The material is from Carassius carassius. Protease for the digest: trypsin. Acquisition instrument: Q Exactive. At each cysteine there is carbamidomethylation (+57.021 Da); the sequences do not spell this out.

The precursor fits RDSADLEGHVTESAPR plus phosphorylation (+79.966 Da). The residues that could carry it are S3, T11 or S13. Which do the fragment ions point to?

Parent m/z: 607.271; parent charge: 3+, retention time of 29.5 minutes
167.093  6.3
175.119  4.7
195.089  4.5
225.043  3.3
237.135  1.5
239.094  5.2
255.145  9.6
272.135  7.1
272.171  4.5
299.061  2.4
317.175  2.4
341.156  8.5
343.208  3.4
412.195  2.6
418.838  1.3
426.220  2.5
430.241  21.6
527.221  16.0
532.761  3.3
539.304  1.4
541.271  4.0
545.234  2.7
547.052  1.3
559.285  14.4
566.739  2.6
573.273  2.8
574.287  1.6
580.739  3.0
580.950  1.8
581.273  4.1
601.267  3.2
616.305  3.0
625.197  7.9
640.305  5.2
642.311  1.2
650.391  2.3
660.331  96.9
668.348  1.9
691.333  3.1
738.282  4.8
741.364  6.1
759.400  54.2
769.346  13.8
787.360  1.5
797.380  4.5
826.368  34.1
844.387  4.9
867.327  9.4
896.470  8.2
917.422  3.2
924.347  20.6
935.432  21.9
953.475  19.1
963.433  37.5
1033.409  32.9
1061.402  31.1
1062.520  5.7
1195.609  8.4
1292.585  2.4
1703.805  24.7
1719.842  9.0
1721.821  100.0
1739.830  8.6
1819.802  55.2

The modification resides on S3; written in full, RDS(ph)ADLEGHVTESAPR. Placement on S3 fits y6 at 660.331, y7 at 759.400 and b9 at 1061.402; placement on T11 does not. Judged by y6 at 660.331, y7 at 759.400 and b9 at 1061.402, the fit is to S3 and not to S13.

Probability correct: 99%
Explained peaks:
167.093,int GH-CO
175.119,y1
195.089,int GH
237.135,int HV
255.145,y2-NH3
272.135,b2
272.171,y2
341.156,b3-H3PO4
343.208,y3
412.195,b4-H3PO4
430.241,y4
527.221,b5-H3PO4
532.761,y10-H2O++
541.271,y5-H2O
559.285,y5
580.739,b10++
601.267,prec-H2O+++
625.197,b5
640.305,b6-H3PO4
660.331,y6
691.333,y13++
738.282,b6
759.400,y7
769.346,b7-H3PO4
826.368,b8-H3PO4
867.327,b7
896.470,y8
924.347,b8
953.475,y9
963.433,b9-H3PO4
1033.409,a9
1061.402,b9
1195.609,y11
1292.585,b12-H3PO4
1819.802,prec